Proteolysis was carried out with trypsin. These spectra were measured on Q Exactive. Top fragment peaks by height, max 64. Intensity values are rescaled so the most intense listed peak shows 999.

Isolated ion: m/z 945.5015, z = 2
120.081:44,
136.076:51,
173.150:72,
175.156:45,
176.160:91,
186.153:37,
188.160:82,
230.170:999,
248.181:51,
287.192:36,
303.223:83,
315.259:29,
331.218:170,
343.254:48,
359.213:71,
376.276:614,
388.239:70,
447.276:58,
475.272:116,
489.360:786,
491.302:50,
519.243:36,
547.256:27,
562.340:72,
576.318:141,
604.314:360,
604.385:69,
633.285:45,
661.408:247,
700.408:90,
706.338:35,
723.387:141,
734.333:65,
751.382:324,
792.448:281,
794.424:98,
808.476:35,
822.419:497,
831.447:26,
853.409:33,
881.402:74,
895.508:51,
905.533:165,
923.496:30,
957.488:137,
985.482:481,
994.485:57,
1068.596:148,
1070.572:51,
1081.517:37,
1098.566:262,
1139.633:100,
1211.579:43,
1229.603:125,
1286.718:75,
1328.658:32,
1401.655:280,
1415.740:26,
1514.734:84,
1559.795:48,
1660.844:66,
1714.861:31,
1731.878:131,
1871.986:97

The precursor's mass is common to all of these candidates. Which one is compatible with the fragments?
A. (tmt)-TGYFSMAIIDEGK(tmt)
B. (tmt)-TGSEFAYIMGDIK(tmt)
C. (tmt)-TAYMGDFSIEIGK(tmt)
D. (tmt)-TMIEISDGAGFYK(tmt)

Option B. The matched b and y ions number 7 for A, 21 for B, 4 for C and 4 for D.

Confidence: 90%
Identified fragments:
m/z 230.170: cleaved tag
m/z 489.360: y(2)
m/z 376.276: y(1)
m/z 822.419: b(6)
m/z 985.482: b(7)
m/z 604.314: b(4)
m/z 751.382: b(5)
m/z 792.448: y(5)
m/z 1401.655: b(11)
m/z 1098.566: b(8)
m/z 661.408: y(4)
m/z 331.218: b(1)
m/z 905.533: y(6)
m/z 1068.596: y(7)
m/z 576.318: a(4)
m/z 723.387: a(5)
m/z 957.488: a(7)
m/z 1229.603: b(9)
m/z 475.272: b(3)
m/z 1139.633: y(8)
m/z 794.424: a(6)
m/z 1514.734: b(12)
m/z 303.223: a(1)
m/z 388.239: b(2)
m/z 604.385: y(3)
m/z 447.276: a(3)
m/z 1070.572: a(8)
m/z 136.076: imm. Y
m/z 1559.795: y(12)
m/z 120.081: imm. F
m/z 1415.740: y(10)